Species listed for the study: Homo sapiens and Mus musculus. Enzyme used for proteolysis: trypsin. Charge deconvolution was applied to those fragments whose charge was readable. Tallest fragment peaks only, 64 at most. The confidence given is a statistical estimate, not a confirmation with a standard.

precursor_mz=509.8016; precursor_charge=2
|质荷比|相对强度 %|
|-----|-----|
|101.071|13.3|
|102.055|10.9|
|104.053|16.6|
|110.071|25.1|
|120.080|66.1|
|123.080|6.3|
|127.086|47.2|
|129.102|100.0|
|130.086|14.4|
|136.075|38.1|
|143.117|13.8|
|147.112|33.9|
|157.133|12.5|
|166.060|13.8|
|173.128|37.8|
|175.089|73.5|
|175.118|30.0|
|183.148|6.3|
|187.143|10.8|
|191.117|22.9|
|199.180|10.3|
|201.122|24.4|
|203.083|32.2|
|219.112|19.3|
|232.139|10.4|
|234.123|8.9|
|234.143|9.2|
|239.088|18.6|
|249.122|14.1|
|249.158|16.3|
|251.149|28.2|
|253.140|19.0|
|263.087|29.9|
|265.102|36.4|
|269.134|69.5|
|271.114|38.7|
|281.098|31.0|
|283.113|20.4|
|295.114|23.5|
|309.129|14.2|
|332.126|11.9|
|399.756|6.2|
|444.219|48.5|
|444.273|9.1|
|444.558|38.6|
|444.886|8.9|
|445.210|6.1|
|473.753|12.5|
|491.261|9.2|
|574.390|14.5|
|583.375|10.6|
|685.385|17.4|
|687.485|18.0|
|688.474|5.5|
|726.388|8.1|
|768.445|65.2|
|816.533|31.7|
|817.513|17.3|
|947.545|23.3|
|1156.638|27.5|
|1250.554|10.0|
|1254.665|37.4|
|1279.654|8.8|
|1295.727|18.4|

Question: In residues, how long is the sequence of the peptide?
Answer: 9 amino acid residues.

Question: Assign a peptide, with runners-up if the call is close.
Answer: AMELLKVSK - almost certain

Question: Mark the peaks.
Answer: Imm-E 102.06, Imm-M 104.05, y1-H2O+ 129.10, y1-NH3+ 130.09, y1+ 147.11, a2+ 175.09, b2+ 203.08, y2+ 234.14, b3+ 332.13, y7-H2O++ 399.76, b4+ 445.21, y5+ 574.39

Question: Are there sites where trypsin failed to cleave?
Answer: 1 in total, after K6.

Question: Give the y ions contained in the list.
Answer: y1, y2 and y5.